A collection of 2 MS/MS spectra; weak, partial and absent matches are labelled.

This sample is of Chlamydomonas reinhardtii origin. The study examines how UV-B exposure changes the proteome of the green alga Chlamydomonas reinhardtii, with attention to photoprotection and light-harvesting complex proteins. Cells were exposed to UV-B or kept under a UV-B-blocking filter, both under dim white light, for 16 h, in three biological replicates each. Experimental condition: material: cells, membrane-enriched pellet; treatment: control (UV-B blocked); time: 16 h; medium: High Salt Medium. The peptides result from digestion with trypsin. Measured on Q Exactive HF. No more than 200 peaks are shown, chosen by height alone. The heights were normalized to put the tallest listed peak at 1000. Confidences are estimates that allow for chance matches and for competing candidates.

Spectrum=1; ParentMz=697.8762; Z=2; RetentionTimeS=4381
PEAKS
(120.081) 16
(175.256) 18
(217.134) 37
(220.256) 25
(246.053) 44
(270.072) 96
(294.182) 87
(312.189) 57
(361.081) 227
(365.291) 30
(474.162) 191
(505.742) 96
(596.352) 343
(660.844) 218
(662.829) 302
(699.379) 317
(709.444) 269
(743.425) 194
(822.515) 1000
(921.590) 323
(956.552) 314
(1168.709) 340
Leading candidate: [Formyl]-GC[Carbamidomethyl]DLVIIPAGVPR [probable]
Calculated monoisotopic mass: 1393.7388 Da
Neutral mass: 1393.738 Da
Matched peaks: 246.053 b2, 361.081 b3, 474.162 b4, 596.352 y6, 709.444 y7, 822.515 y8, 921.590 y9

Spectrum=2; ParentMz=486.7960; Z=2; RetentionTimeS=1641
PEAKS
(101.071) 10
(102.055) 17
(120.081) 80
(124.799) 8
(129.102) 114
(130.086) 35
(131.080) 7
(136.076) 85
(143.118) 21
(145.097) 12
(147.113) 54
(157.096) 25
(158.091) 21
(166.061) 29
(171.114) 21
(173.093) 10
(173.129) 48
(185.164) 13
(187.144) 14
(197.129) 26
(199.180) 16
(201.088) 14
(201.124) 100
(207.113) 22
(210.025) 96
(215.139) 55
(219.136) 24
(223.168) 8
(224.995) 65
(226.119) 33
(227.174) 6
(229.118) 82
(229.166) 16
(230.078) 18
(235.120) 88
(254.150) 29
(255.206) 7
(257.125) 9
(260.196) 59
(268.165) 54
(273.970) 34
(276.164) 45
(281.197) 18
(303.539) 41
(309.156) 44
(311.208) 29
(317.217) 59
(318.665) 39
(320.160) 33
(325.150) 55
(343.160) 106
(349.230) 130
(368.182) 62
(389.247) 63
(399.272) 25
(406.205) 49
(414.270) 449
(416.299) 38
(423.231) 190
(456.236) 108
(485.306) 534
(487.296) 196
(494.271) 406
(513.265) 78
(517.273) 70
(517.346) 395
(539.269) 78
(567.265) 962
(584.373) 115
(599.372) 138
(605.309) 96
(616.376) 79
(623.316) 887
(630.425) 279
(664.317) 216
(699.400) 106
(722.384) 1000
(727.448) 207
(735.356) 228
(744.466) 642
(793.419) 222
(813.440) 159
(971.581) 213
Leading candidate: [Formyl]-SLNLTLRK [likely] or S[Formyl]LNLTLRK [unlikely]
Neutral mass: 971.577 Da
Matched peaks, taking the likeliest candidate: 129.102 y1-H2O, 130.086 y1-NH3, 147.113 y1, 201.124 a2, 229.118 b2, 325.150 b3-H2O, 343.160 b3, 399.272 y3-NH3, 416.299 y3, 456.236 b4, 517.346 y4, 630.425 y5, 727.448 y6-NH3, 744.466 y6